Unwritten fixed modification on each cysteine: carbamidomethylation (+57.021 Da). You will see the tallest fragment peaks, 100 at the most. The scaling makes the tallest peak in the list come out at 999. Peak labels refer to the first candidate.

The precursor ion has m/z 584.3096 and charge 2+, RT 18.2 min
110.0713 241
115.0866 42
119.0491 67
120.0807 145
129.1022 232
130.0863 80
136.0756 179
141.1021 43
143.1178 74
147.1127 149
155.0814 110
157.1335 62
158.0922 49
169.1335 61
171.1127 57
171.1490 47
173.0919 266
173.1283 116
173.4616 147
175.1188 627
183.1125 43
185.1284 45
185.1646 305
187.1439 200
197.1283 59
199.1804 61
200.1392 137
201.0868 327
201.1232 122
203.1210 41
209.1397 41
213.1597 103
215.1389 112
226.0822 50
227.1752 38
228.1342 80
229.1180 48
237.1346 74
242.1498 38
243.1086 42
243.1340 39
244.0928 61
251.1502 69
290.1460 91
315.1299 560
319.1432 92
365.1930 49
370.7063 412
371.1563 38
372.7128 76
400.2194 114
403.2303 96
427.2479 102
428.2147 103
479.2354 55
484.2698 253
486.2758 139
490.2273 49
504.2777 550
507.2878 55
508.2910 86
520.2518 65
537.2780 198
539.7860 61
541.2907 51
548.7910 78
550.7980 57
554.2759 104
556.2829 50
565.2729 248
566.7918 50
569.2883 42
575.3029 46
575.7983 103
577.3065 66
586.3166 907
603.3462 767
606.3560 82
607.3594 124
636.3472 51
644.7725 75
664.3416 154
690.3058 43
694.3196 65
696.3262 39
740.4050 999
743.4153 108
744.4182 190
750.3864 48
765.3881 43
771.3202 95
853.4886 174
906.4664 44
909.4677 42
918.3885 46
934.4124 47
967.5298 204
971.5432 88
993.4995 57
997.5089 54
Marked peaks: 110.07 = imm H | 158.09 = y1-NH3 | 173.09 = a2 | 173.13 = int VT-CO | 175.12 = y1 | 183.11 = int VT-H2O | 187.14 = int TL-CO | 197.13 = int TL-H2O | 200.14 = int NL-CO | 201.09 = b2 | 201.12 = int VT | 209.14 = int HV-CO | 215.14 = int TL | 226.08 = int EN-H2O | 228.13 = int NL | 229.12 = int LD | 237.13 = int HV | 244.09 = int EN | 251.15 = int LH | 290.15 = y2 | 315.13 = b3 | 365.19 = int NLH | 370.71 = y6++ | 400.22 = a4 | 403.23 = y3 | 427.25 = y7++ | 428.21 = b4 | 484.27 = y8++ | 504.28 = y4 | 537.28 = a5 | 539.79 = y9-H2O++ | 548.79 = y9++ | 565.27 = b5 | 575.30 = p-H2O++ | 575.80 = p-NH3++ | 586.32 = y5-NH3 | 603.35 = y5 | 636.35 = a6 | 664.34 = b6 | 740.41 = y6 | 765.39 = b7 | 853.49 = y7 | 967.53 = y8 | 993.50 = b9
Possible sequences:
1. AENLHVTLDR | secure
Theoretical neutral mass: 1166.6044 Da
Precursor error: +0.2 ppm
Measured neutral mass: 1166.605 Da

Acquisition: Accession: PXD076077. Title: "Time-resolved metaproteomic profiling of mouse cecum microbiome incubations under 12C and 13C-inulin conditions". Digestion of the proteins employed trypsin. Mass spectrometer Orbitrap Fusion, fragmentation HCD.